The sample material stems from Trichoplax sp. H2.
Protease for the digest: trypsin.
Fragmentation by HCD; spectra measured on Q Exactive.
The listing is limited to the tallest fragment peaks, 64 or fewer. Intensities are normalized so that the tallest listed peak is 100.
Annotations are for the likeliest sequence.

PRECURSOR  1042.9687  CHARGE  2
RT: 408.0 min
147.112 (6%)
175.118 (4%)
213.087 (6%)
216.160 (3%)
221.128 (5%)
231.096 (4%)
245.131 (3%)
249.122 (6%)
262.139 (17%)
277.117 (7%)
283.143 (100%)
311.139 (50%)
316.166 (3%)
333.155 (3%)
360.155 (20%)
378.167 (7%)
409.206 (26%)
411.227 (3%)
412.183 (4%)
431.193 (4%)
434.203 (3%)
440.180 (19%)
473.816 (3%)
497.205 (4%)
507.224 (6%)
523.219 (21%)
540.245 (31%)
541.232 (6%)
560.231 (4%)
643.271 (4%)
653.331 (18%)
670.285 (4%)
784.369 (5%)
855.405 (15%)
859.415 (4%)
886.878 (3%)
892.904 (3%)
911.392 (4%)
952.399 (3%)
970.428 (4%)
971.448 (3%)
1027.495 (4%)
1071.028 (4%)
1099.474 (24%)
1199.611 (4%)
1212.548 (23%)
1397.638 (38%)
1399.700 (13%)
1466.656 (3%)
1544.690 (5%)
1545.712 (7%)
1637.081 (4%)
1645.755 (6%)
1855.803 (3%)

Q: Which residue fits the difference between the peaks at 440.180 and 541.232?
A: The residue matching the gap of 101.052 is threonine (T), residue mass 101.048.

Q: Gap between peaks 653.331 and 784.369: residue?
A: Measured gap 131.038 versus residue mass 131.040: a match to methionine (M).

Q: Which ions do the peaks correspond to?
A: 147.112 -> y1 | 262.139 -> y2 | 409.206 -> y3 | 540.245 -> y4 | 653.331 -> y5 | 784.369 -> y6 | 855.405 -> y7 | 970.428 -> y8 | 1099.474 -> y9 | 1212.548 -> y10 | 1397.638 -> y12 | 1645.755 -> y14 | 311.139 -> b2 | 440.180 -> b3 | 541.232 -> b4 | 523.219 -> b4-H2O | 670.285 -> b5-H2O | 283.143 -> a2 | 412.183 -> a3 | 213.087 -> internal ET-H2O | 221.128 -> internal TF-CO | 231.096 -> internal ET | 245.131 -> internal ML | 249.122 -> internal TF | 277.117 -> internal FE | 316.166 -> internal AML | 333.155 -> internal FGQ | 360.155 -> internal FET-H2O | 378.167 -> internal FET | 431.193 -> internal DAML | 434.203 -> internal TFGQ | 507.224 -> internal LMFD

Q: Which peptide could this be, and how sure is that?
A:
  YFETFGQIEDAMLMFDK | 99%

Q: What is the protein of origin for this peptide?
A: RRM domain-containing protein (TRIADDRAFT_28865, B3S4I1, Trichoplax adhaerens), residues 112 to 128.

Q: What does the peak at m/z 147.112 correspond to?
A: m/z: 147.112 | Ion: y1 | Description: the last residue (K), charge 1+

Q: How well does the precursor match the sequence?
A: -2.0 ppm, based on a calculated m/z of 1042.9708.

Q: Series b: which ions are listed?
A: b2, b3 and b4.